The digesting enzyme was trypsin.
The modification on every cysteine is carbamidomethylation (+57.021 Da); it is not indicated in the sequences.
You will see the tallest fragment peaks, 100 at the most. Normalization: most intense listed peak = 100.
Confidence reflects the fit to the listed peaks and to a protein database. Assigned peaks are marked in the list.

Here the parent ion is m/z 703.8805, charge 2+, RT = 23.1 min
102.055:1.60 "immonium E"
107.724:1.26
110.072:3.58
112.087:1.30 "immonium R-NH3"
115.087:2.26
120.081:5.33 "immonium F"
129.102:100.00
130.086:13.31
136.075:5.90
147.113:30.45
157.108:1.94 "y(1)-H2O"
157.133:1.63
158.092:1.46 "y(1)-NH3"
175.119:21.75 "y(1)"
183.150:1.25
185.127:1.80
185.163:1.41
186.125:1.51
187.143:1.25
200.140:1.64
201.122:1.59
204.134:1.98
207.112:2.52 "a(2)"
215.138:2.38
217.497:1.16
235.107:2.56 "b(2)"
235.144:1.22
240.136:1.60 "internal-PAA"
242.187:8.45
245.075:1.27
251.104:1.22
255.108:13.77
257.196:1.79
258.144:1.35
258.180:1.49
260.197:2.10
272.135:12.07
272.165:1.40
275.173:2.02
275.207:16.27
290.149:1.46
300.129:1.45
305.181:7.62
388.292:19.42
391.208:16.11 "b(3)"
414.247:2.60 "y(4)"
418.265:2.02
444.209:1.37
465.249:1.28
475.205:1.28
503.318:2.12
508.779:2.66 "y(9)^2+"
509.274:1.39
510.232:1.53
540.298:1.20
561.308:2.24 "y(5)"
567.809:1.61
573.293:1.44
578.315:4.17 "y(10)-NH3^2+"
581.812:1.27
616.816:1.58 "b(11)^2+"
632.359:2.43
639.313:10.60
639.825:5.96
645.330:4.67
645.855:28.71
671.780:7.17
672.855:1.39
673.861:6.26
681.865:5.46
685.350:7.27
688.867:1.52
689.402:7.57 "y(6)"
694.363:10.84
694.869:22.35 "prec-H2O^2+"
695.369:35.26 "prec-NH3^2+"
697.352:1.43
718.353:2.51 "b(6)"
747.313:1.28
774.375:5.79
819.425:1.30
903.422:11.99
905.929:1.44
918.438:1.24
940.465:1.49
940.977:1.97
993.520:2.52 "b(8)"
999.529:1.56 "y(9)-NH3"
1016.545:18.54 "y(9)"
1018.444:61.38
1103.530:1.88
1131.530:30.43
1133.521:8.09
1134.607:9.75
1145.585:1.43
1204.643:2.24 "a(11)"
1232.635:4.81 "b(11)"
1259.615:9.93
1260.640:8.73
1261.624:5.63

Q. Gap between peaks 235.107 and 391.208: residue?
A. For a gap of 156.101, the match is arginine (R), with residue mass 156.101.

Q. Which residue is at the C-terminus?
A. Arginine, R.

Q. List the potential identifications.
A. SFRPTEKFPAAR
Confidence: very high, 98%
Probably co-isolated: DRPIYEEDLKK (2+, m/z 703.37): 147.113 [y(1)], 272.135 [b(2)], 275.207 [y(2)], 388.292 [y(3)], 503.318 [y(4)], 632.359 [y(5)], 645.330 [b(5)], 774.375 [b(6)], 903.422 [b(7)], 1018.444 [b(8)], 1131.530 [b(9)], 1134.607 [y(9)], 1259.615 [b(10)]